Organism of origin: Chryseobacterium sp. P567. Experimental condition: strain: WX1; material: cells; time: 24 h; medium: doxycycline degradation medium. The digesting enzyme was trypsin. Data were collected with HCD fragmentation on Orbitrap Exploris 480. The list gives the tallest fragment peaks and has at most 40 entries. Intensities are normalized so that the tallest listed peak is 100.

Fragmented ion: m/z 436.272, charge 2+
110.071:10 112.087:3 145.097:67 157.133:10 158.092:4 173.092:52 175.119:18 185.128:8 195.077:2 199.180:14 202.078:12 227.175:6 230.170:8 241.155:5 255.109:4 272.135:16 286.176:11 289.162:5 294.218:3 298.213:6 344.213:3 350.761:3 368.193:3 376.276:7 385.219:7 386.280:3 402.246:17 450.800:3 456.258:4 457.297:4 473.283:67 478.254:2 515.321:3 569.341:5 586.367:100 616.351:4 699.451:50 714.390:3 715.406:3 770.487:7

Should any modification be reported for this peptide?
No modifications to list.

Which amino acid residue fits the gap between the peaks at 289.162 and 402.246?
The interval measures 113.084 and matches leucine or isoleucine (L/I), residue mass 113.084.

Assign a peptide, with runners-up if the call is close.
TAILALNR
Confidence: 99%

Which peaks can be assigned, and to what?
586.367: y5, 145.097: a2, 473.283: y4, 173.092: b2, 699.451: y6, 175.119: y1, 402.246: y3, 272.135: y2-17, 199.180: internal IL-28, 286.176: b3, 157.133: internal AI-28, 185.128: internal AI, 770.487: y7, 385.219: y3-17, 298.213: internal AIL, 227.175: internal IL, 569.341: y5-17, 289.162: y2, 158.092: y1-17, 456.258: y4-17, 112.087: imm R-17

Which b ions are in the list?
b2 and b3.